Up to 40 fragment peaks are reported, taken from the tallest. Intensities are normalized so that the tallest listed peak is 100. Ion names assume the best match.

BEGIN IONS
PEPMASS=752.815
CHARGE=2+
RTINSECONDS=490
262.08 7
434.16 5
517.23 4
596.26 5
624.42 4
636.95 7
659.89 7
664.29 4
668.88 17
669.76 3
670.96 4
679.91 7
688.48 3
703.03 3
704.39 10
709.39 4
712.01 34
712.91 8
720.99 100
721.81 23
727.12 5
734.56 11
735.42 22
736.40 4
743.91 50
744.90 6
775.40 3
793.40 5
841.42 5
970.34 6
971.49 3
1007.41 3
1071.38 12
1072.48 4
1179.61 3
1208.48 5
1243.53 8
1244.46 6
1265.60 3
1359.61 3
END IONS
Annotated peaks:
262.08	y2 +DK
712.01	y6
841.42	y7 +E
970.34	y8 +E
1071.38	y9 +T
1208.48	y10 +H
1265.60	y11 +G
668.88	y12^2+ +A
704.39	y13^2+ +A
434.16	b5
664.29	b7 +TE
793.40	b8 +E
1243.53	b12
517.23	b6-H2O
775.40	b8-H2O
743.91	parent-H2O^2+
712.91	y6 M+1
971.49	y8 M+1
1072.48	y9 M+1
1244.46	b12 M+1
Peptide: PAAGHTEESM[+15.9949]TDDK - 0.99
Stretches of unproven order: S9-D12, D13-K14

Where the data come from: Origin (species): Homo sapiens. Recorded for this sample: strain: HEK293T; material: cells; treatment: bait: MALAT1-targeting guide RNA; method: CARPID proximity labelling, LC-MS/MS. Digestion enzyme: trypsin. Fragment m/z values are accurate only to about 0.5.